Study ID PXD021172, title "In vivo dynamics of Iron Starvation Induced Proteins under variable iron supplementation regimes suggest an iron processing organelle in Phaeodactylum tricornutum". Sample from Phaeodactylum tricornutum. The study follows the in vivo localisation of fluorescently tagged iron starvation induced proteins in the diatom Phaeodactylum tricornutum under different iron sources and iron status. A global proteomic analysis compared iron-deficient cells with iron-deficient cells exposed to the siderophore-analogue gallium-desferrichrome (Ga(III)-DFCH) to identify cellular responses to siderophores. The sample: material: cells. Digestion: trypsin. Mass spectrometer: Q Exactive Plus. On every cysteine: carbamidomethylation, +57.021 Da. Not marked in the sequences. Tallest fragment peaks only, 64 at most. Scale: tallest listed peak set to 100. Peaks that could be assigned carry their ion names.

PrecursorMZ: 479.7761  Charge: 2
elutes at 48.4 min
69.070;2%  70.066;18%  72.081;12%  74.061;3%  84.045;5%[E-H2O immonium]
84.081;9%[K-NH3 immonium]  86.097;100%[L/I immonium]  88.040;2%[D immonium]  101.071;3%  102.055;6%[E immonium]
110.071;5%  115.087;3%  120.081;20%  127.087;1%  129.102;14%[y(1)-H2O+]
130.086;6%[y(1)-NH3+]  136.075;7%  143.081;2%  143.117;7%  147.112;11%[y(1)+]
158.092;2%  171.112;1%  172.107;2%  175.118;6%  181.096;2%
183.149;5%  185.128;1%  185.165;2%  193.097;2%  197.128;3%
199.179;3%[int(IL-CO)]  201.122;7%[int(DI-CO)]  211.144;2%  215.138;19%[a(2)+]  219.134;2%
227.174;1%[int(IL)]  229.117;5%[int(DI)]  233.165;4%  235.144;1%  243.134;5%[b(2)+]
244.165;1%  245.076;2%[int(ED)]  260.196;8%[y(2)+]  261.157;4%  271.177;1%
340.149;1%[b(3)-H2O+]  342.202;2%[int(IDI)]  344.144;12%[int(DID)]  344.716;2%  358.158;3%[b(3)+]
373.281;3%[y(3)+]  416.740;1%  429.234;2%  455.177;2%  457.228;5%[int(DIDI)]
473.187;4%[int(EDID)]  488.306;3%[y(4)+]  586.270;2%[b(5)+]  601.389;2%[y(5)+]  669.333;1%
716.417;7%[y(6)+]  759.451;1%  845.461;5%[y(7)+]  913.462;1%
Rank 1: LEDIDILK (0.99)
Modified residues: none | Molecular formula: C43H75N9O15 | Error: -0.6 ppm | Intensity explained: 65% | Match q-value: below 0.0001 | Organism: Phaeodactylum tricornutum | Precursor neutral mass: 957.538 Da | Order taken from the database: none